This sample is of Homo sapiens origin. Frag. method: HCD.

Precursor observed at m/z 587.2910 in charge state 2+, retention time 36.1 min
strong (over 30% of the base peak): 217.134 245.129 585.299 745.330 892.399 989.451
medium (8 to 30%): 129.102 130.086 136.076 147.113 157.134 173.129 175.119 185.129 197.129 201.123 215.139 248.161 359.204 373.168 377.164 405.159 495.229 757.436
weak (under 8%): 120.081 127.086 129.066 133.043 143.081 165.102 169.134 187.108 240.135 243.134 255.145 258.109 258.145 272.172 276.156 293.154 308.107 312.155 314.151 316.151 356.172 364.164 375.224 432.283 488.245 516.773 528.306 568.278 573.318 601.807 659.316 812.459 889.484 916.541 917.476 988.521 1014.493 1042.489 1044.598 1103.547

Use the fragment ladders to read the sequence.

Precursor neutral mass is 1172.567 Da (m/z 587.2910, charge state 2+).

y ions, from the C-terminus, starting at water plus a proton (19.018):
y1 175.119: +156.101 = R
y2 272.172: +97.053 = P
y3 359.204: +87.032 = S
y4 488.245: +129.041 = E
y5 585.299: +97.054 = P
y6 745.330: +160.031 = C(+57.02)
y7 892.399: +147.069 = F
y8 989.451: +97.052 = P
Going from the last y ion to the whole peptide (MH+): 184.12 = a gap that fits A + L/I (order open)

The steps fix [gap 184.12]PFC[+57.0215]PESPR, where a mass stands for residues that they leave open.

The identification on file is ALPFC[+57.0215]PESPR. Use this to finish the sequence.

184.12 Da is AL, whose residues add up to 184.121.
Total: 1172.565 Da calculated, 1172.567 Da from the precursor.

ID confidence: confident
Fragment ions:
120.081  imm. F
133.043  imm. C(cam)
157.134  a2
175.119  y1
185.129  b2
217.134  int PF-CO
245.129  int PF
255.145  y2-NH3
272.172  y2
293.154  y5(2+)
308.107  int FC[+57.0215]
359.204  y3
364.164  y6-H2O(2+)
373.168  y6(2+)
405.159  int PFC[+57.0215]
488.245  y4
495.229  y8(2+)
568.278  y5-NH3
585.299  y5
745.330  y6
892.399  y7
989.451  y8